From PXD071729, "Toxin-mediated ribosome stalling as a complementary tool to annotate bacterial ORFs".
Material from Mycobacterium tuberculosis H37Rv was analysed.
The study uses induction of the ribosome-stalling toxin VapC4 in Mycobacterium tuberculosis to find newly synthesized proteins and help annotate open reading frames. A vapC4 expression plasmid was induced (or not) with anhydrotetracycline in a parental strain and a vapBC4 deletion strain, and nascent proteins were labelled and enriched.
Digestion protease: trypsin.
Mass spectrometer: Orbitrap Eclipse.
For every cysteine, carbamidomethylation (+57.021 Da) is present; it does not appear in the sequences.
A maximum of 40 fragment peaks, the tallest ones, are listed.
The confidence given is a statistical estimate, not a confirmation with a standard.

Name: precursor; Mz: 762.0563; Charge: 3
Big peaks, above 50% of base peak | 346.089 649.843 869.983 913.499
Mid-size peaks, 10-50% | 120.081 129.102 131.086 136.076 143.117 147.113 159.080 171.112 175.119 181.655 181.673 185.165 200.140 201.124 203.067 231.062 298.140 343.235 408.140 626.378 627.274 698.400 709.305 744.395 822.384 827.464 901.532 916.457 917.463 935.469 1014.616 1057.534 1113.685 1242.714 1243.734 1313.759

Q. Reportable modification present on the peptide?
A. No modifications to list.

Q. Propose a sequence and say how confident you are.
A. DDDLSPAEQAEVLELAAELKK
How sure: secure, 99%
Not ruled out: none found

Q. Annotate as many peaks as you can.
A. 129.102 [y1-H2O]; 147.113 [y1]; 201.124 [int LS]; 203.067 [a2]; 231.062 [b2]; 298.140 [int PAE]; 346.089 [b3]; 869.983 [y16 2+]; 901.532 [y8]; 913.499 [y17 2+]; 1014.616 [y9]; 1113.685 [y10]; 1242.714 [y11]; 1313.759 [y12]

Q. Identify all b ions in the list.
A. b2 and b3.